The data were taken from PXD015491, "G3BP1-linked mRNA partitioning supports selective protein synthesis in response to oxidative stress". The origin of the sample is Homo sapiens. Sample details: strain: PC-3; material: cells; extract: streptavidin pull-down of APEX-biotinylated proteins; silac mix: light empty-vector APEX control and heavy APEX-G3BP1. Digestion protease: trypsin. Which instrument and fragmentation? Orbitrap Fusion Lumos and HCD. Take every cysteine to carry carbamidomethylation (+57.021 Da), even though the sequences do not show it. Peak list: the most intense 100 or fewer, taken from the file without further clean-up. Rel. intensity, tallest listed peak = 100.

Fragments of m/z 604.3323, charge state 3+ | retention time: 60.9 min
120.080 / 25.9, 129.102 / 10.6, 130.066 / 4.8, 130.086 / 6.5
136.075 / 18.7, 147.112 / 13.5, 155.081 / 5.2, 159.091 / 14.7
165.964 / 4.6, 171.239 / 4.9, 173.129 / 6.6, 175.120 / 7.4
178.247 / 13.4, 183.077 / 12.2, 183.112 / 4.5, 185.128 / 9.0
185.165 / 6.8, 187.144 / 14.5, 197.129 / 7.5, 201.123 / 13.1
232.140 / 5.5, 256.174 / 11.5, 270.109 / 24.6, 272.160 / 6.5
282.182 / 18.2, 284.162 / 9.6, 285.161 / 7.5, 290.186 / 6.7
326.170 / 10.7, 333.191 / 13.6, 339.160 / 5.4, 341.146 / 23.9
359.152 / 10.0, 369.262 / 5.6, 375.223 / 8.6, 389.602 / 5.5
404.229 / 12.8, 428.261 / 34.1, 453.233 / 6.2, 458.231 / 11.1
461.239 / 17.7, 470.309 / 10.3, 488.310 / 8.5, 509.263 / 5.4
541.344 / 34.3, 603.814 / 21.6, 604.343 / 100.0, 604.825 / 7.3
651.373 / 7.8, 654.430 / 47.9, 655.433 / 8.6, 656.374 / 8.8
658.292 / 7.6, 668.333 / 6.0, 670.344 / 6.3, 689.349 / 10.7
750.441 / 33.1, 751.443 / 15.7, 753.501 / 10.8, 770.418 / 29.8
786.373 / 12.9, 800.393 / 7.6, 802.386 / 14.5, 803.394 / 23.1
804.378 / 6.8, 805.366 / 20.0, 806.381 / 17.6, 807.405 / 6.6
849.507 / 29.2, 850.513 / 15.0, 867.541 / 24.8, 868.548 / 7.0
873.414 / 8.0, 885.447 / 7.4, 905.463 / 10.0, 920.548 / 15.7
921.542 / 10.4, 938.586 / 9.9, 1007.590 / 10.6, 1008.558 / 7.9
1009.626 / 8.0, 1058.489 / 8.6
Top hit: ISVMGGEQAANVLATITK(+8) - 0.99
Modified residues: a heavy SILAC label on K18; Calculated mass: 1809.9750 Da; Precursor mass error: +0.0 ppm; Matched intensity: 26%; Backbone bonds with an ion: 10 of 17; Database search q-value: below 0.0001; Organism: Homo sapiens; Residues the ladder does not order: I1-S2, V3-Q8, T17-K18
Interpreted peaks:
256.17 y2+
369.26 y3+
470.31 y4+
541.34 y5+
654.43 y6+
753.50 y7+
867.54 y8+
938.59 y9+
1009.63 y10+
201.12 b2+
802.39 b8+
873.41 b9+
1058.49 b11+
120.08 y2-NH3++
920.55 y9-H2O+
183.11 b2-H2O+
282.18 b3-H2O+
173.13 a2+
655.43 y6+ isotope
868.55 y8+ isotope